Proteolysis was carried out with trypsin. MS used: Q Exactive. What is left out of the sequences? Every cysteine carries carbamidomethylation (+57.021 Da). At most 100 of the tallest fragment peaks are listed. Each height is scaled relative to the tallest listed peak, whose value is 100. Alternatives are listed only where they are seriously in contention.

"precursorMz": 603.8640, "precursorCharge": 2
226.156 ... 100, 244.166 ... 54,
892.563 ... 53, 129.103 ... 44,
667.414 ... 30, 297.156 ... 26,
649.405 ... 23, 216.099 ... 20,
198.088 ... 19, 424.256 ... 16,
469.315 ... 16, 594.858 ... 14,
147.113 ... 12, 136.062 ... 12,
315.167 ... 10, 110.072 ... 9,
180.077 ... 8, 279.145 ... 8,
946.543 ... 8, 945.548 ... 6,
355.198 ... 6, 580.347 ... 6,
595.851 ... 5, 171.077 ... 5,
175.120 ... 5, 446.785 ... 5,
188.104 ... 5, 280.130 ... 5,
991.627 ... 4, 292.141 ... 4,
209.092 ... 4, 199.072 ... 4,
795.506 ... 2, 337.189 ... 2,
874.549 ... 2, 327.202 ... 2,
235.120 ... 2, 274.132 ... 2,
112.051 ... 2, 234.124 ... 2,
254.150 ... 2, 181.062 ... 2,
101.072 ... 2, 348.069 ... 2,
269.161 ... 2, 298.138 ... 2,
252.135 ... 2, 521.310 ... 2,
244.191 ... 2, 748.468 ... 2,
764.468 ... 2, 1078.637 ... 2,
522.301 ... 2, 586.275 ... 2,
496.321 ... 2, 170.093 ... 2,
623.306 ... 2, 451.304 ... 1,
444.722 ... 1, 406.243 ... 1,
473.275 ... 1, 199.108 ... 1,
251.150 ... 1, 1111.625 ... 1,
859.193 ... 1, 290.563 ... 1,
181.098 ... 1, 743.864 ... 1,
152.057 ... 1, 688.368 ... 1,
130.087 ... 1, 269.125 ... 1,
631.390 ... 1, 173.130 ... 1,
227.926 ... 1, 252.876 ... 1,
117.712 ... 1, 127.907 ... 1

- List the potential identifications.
  QSVPKPTPKPK, secure, 99%

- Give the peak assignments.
  101.072 -> a1; 129.103 -> y1-H2O; 130.087 -> y1-NH3; 147.113 -> y1; 181.098 -> PT-H2O internal; 188.104 -> a2; 198.088 -> b2-H2O; 199.072 -> b2-NH3; 199.108 -> PT internal; 216.099 -> b2; 226.156 -> y2-H2O; 244.166 -> y2; 297.156 -> b3-H2O; 298.138 -> b3-NH3; 315.167 -> b3; 327.202 -> KPT internal; 424.256 -> PKPT internal; 446.785 -> y8(2+); 451.304 -> y4-H2O; 469.315 -> y4; 473.275 -> b9-H2O(2+); 496.321 -> y9(2+); 521.310 -> PKPTP internal; 522.301 -> b5-H2O; 594.858 -> prec-H2O(2+); 649.405 -> y6-H2O; 667.414 -> y6; 795.506 -> y7; 874.549 -> y8-H2O; 892.563 -> y8; 945.548 -> b9-H2O; 946.543 -> b9-NH3; 991.627 -> y9

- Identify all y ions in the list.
  y1, y2, y4, y6, y7, y8 and y9.

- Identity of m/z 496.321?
  The peak at m/z 496.321 comes from y9(2+), that is, the last 9 residues (VPKPTPKPK), charge 2+.

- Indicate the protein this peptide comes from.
  RNA polymerase II degradation factor 1 (NCU07282, Q7S985), residues 241 to 251.